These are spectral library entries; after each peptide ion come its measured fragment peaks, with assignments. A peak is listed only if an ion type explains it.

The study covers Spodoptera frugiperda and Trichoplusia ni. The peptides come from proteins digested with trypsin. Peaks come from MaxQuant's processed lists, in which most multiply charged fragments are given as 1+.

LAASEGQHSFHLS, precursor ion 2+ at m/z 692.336
    157.134 ... 54 = a2
    185.129 ... 100 = b2
    256.164 ... 12 = b3
    356.193 ... 16 = y3
    564.765 ... 15 = y10++
    590.300 ... 15 = y5
    600.280 ... 18 = y11++
    727.349 ... 14 = y6
    881.424 ... 10 = b9
    912.430 ... 43 = y8
    1041.473 ... 18 = y9
    1128.495 ... 32 = y10
    1137.546 ... 51 = a11
    1165.536 ... 13 = b11
    1199.548 ... 50 = y11
    1270.584 ... 25 = y12
Confidence in the match: 99%

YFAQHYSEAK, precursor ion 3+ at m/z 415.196
    120.081 ... 26 = imm F
    129.102 ... 12 = y1-H2O
    130.087 ... 10 = y1-NH3
    136.076 ... 100 = imm Y
    147.113 ... 15 = y1
    191.118 ... 7 = internal FA-CO
    200.103 ... 3 = internal AQ
    200.139 ... 3 = y2-H2O
    218.150 ... 20 = y2
    219.114 ... 3 = internal FA
    266.123 ... 2 = internal QH
    273.133 ... 3 = internal HY-CO
    283.144 ... 23 = a2
    301.130 ... 8 = internal HY
    311.140 ... 2 = b2
    329.181 ... 3 = y3-H2O
    337.162 ... 7 = internal AQH
    388.162 ... 2 = internal HYS
    422.701 ... 7 = y7-H2O++
    431.706 ... 2 = y7++
    434.225 ... 14 = y4
    484.230 ... 2 = internal FAQH
    517.205 ... 7 = internal HYSE
    597.288 ... 23 = y5
    619.297 ... 3 = a5
    647.295 ... 3 = b5
    734.348 ... 44 = y6
    844.395 ... 2 = y7-H2O
    845.379 ... 20 = y7-NH3
    862.406 ... 3 = y7
    933.443 ... 13 = y8
    1080.516 ... 8 = y9
Confidence in the match: 99%